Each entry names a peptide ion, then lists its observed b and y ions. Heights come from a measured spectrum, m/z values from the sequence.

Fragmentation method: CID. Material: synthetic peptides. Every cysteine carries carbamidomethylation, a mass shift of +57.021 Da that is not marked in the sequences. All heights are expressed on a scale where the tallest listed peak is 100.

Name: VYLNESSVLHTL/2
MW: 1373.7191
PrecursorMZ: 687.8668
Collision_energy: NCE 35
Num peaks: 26
233.15 18 y2
263.14 56 b2
370.21 58 y3
376.22 27 b3
443.24 5 y8^2
483.29 36 y4
490.27 12 b4
500.26 2 y9^2
556.80 84 y10^2
571.80 33 b10^2
582.36 37 y5
619.31 31 b5
622.32 82 b11^2
638.33 28 y11^2
669.39 98 y6
706.34 9 b6
756.43 91 y7
793.37 9 b7
885.47 34 y8
892.44 14 b8
999.51 100 y9
1005.53 26 b9
1112.59 94 y10
1142.58 24 b10
1243.63 1 b11
1275.66 5 y11

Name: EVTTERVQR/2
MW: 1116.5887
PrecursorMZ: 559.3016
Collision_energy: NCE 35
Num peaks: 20
175.12 15 y1
229.12 5 b2
279.68 19 y4^2
303.18 7 y2
330.17 2 b3
344.20 3 y5^2
358.68 2 b6^2
394.72 5 y6^2
402.25 20 y3
408.22 3 b7^2
431.21 1 b4
445.25 14 y7^2
472.25 2 b8^2
494.78 100 y8^2
687.39 2 y5
716.36 7 b6
788.44 3 y6
815.43 6 b7
889.48 2 y7
943.48 34 b8

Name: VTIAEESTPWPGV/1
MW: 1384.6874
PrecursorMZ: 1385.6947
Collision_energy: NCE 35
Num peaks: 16
458.24 4 y4
555.29 76 y5
643.33 9 b6
656.34 13 y6
730.36 2 b7
743.37 9 y7
831.41 21 b8
872.41 5 y8
928.46 2 b9
1001.46 9 y9
1072.49 5 y10
1114.54 100 b10
1185.58 2 y11
1211.59 7 b11
1268.62 17 b12
1286.63 6 y12

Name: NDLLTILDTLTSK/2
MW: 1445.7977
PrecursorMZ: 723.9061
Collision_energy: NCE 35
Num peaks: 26
230.08 5 b2
234.14 3 y2
335.19 19 y3
343.16 42 b3
389.22 6 y7^2
448.28 8 y4
456.25 26 b4
496.29 1 y9^2
549.32 11 y5
552.83 1 y10^2
557.29 15 b5
609.37 3 y11^2
664.35 54 y6
666.88 7 y12^2
670.38 26 b6
777.44 85 y7
783.46 20 b7
890.52 38 y8
898.49 8 b8
991.57 100 y9
999.54 8 b9
1104.65 36 y10
1112.62 10 b10
1213.67 6 b11
1217.74 6 y11
1300.70 3 b12

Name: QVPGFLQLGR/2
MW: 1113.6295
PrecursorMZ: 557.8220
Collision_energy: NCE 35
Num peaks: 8
228.13 12 b2
232.14 1 y2
345.22 2 y3
444.26 100 y8^2
473.28 4 y4
529.28 4 b5
586.37 5 y5
887.51 56 y8